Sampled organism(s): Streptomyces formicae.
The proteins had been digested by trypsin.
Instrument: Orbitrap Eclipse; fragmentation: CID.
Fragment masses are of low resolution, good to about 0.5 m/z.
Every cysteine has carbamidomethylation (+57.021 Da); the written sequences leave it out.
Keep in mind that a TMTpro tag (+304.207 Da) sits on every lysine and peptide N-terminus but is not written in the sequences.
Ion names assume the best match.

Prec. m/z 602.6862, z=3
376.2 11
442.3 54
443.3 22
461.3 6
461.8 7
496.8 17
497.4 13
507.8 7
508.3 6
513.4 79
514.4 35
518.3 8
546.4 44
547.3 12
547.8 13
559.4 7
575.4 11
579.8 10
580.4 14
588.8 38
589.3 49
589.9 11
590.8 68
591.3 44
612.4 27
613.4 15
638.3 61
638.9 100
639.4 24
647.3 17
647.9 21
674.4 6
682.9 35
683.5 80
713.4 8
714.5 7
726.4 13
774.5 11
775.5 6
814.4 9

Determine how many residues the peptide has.
It contains 15 residues.

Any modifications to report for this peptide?
No, nothing to report.

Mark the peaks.
442.3 [y4]; 461.3 [b6++]; 496.8 [b7++]; 507.8 [y10-H2O++]; 513.4 [y5]; 514.4 [y5 13C]; 546.4 [b3]; 588.8 [b9-H2O++]; 612.4 [y6]; 647.9 [b10++]; 682.9 [b11++]; 713.4 [y7]; 774.5 [b5]; 775.5 [b5 13C]; 814.4 [y8]

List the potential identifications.
LGAIDFATTVAPGLR
How sure: 99%

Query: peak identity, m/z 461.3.
Identity of m/z 461.3: b6++ - the first 6 residues (LGAIDF), charge 2+.

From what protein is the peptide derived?
Arsenical pump-driving ATPase (KY5_4333c, A0A291QCC1), residues 100 to 114.